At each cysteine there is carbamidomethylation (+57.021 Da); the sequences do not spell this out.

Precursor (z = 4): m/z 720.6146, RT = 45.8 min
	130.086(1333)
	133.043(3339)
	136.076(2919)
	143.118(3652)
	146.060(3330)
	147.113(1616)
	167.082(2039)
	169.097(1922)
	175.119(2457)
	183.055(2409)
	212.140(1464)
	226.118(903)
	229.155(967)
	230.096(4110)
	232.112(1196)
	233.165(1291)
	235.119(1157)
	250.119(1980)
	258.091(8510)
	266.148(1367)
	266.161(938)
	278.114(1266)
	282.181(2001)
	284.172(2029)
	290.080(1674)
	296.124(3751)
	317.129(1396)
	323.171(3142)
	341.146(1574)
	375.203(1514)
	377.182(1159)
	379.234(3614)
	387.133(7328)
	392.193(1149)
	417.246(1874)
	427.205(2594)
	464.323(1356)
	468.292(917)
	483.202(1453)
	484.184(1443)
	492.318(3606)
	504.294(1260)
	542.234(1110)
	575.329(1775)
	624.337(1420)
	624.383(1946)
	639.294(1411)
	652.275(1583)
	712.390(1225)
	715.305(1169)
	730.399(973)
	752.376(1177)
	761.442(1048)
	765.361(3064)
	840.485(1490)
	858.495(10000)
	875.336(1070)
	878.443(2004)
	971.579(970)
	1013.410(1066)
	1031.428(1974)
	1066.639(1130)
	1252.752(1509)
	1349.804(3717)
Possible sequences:
#1 W(diox)SSPPQCVGIPCEPPALIPHGVLAHK	very low
Ion assignments:
	130.086(1333) (y1-17)
	133.043(3339) (imm C(cam))
	136.076(2919) (?)
	143.118(3652) (?)
	146.060(3330) (?)
	147.113(1616) (y1)
	167.082(2039) (?)
	169.097(1922) (?)
	175.119(2457) (?)
	183.055(2409) (?)
	212.140(1464) (?)
	226.118(903) (?)
	229.155(967) (?)
	230.096(4110) (?)
	232.112(1196) (?)
	233.165(1291) (?)
	235.119(1157) (?)
	250.119(1980) (?)
	258.091(8510) (?)
	266.148(1367) (int. PPA)
	266.161(938) (y2-18)
	278.114(1266) (a2)
	282.181(2001) (int. PAL)
	284.172(2029) (y2)
	290.080(1674) (?)
	296.124(3751) (?)
	317.129(1396) (int. CVG)
	323.171(3142) (int. PPQ)
	341.146(1574) (?)
	375.203(1514) (?)
	377.182(1159) (?)
	379.234(3614) (int. PPAL)
	387.133(7328) (int. PCE)
	392.193(1149) (?)
	417.246(1874) (?)
	427.205(2594) (?)
	464.323(1356) (?)
	468.292(917) (y4)
	483.202(1453) (int. PPQC)
	484.184(1443) (int. PCEP)
	492.318(3606) (int. PPALI)
	504.294(1260) (int. PHGVL)
	542.234(1110) (?)
	575.329(1775) (int. PHGVLA)
	624.337(1420) (?)
	624.383(1946) (y6)
	639.294(1411) (int. PPQCVG)
	652.275(1583) (int. PCEPPA)
	712.390(1225) (?)
	715.305(1169) (b6)
	730.399(973) (?)
	752.376(1177) (?)
	761.442(1048) (y7)
	765.361(3064) (?)
	840.485(1490) (?)
	858.495(10000) (y8)
	875.336(1070) (b7)
	878.443(2004) (?)
	971.579(970) (y9)
	1013.410(1066) (b9-18)
	1031.428(1974) (b9)
	1066.639(1130) (?)
	1252.752(1509) (y12)
	1349.804(3717) (y13)

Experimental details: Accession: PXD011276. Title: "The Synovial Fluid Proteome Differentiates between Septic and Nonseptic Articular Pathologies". Biological source: Equus caballus. Sample conditions: material: synovial fluid; health: healthy; collection: post mortem, abattoir; extract: ProteoMiner low-abundance protein enrichment, on-bead tryptic digest. Proteins were subjected to digestion with trypsin. Instrument: Q Exactive.